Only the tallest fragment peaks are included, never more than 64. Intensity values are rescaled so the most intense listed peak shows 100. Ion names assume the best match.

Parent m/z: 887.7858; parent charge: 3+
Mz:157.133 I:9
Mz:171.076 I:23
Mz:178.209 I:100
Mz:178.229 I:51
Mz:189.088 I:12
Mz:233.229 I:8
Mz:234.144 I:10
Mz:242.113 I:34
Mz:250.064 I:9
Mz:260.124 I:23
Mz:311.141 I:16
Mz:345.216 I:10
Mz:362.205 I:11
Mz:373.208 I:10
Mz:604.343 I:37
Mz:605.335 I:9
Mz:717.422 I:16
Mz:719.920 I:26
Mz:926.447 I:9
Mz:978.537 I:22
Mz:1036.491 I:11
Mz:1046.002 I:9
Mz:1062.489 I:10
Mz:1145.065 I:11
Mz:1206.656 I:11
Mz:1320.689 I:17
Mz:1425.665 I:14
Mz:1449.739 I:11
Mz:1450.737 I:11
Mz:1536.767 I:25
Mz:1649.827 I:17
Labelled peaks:
* 171.08 = b2-H2O
* 189.09 = b2
* 234.14 = y2
* 242.11 = b3-H2O
* 260.12 = b3
* 311.14 = internal FY
* 345.22 = a4
* 362.21 = y3
* 373.21 = b4
* 604.34 = y4
* 717.42 = y5
* 978.54 = y7
* 1036.49 = y16-NH3++
* 1145.07 = y18++
* 1206.66 = y9
* 1320.69 = y10
* 1449.74 = y11
* 1450.74 = y11 isotope
* 1536.77 = y12
* 1649.83 = y13
Possible identities:
1. STAISLFYELSENDLNFIK(+114.04)QSK (confidence 0.99)
PTMs: a diglycine remnant of ubiquitin on K19
Formula: C119H185N29O40
Theoretical neutral mass: 2660.3334 Da
Mass error: +0.8 ppm
Explained intensity: 57%
Backbone bonds with an ion: 13 of 21
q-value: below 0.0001
Species: Homo sapiens
Order not fixed by the main ion series: S1-T2, S5-E9, D14-L15, N16-F17, S21-K22

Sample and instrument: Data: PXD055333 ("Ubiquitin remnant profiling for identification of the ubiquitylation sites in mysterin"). The sample was sourced from Homo sapiens. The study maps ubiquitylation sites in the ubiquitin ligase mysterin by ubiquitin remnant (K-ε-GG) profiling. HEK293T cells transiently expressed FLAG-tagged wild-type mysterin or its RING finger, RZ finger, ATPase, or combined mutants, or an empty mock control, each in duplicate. Proteins were cut into peptides with trypsin. Mass spectrometer: Orbitrap Fusion Lumos. Fragmentation method: HCD.